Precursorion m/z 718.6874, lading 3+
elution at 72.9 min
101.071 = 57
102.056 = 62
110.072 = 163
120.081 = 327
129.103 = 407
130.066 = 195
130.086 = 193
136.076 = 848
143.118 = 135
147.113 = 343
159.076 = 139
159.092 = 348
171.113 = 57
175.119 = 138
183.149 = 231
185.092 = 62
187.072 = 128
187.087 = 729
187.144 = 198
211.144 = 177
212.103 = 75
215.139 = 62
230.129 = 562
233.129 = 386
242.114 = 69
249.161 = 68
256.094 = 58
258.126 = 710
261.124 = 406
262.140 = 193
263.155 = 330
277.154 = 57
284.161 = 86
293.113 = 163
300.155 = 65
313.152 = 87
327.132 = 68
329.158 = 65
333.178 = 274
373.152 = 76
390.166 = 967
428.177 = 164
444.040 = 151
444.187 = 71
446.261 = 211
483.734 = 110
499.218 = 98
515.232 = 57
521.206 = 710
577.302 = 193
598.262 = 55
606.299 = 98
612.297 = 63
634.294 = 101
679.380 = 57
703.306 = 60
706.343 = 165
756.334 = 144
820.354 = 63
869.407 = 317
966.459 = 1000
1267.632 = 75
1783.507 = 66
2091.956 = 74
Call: AWADASATISTLPYEMIADK
Probability correct: 0.99
Next best: none
Formula: C96H148N22O32S
Explained intensity: 73%
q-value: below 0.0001
What each peak is:
ion	m/z
y8+	966.459
internal-PYE	390.166
immonium Y	136.076
b2+	258.126
internal-PYEM	521.206
a2+	230.129
y1-H2O+	129.103
internal-PY	261.124
internal-PY-CO	233.129
immonium W	159.092
y1+	147.113
y7+	869.407
y3+	333.178
internal-LP-CO	183.149
y4+	446.261
internal-TI-CO	187.144
y5+	577.302
y1-NH3+	130.086
y2+	262.140
internal-LP	211.144
y6+	706.343
internal-YE	293.113
b8-H2O+	756.334
internal-AS	159.076
internal-AD	187.072
y8++	483.734
internal-PYEMI	634.294
internal-WAD	373.152
y11+	1267.632
b4+	444.187
internal-IAD	300.155
b3+	329.158
internal-TI	215.139
immonium E	102.056
b5+	515.232

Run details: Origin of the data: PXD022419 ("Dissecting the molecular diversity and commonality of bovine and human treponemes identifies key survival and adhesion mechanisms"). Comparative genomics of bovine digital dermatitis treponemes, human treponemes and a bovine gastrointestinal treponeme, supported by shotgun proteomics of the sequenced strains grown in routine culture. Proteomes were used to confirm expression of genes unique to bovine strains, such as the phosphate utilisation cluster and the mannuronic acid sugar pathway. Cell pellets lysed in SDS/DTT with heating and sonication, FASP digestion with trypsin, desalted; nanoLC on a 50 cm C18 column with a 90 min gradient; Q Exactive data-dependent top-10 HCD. Sample details: material: cell pellet. The protease used was trypsin. MS instrument: Q Exactive.